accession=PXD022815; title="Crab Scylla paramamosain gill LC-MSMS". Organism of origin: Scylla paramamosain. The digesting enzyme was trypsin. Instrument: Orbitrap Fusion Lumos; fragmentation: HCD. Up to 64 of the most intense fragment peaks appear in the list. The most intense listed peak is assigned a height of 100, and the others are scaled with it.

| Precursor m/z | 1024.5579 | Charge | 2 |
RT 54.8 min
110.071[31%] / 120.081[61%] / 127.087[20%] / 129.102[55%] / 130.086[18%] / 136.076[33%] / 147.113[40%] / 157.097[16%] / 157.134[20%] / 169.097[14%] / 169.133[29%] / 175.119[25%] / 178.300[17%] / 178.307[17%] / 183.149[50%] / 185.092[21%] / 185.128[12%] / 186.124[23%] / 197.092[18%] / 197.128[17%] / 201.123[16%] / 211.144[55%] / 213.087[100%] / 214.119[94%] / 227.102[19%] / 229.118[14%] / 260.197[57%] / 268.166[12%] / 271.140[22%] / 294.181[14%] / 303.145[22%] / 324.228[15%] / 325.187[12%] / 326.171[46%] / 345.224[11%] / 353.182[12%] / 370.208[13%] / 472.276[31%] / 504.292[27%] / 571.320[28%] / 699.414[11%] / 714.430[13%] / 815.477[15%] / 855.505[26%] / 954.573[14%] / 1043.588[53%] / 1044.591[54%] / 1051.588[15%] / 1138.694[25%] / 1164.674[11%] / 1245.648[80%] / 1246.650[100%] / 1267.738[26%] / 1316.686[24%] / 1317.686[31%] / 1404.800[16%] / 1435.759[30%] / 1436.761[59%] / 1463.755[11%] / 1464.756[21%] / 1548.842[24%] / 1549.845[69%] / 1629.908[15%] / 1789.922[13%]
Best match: ALYRPITLDSDAFLPDIK (near certain, 99%)
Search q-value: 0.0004; From protein: Transferrin-like domain-containing protein (O3P69_000894, A0AAW0UVA1); Organism: Scylla paramamosain
Fragment matches: 147.113 is y1; 260.197 is y2; 472.276 is y4; 185.128 is b2; 504.292 is b4; 714.430 is b6; 815.477 is b7; 1043.588 is b9; 1245.648 is b11; 1316.686 is b12; 1463.755 is b13; 129.102 is y1-18; 130.086 is y1-17; 157.134 is a2; 1435.759 is a13; 326.171 is int LPD; 120.081 is F immonium; 136.076 is Y immonium; 1044.591 is b9 iso1; 1246.650 is b11 iso1; 1317.686 is b12 iso1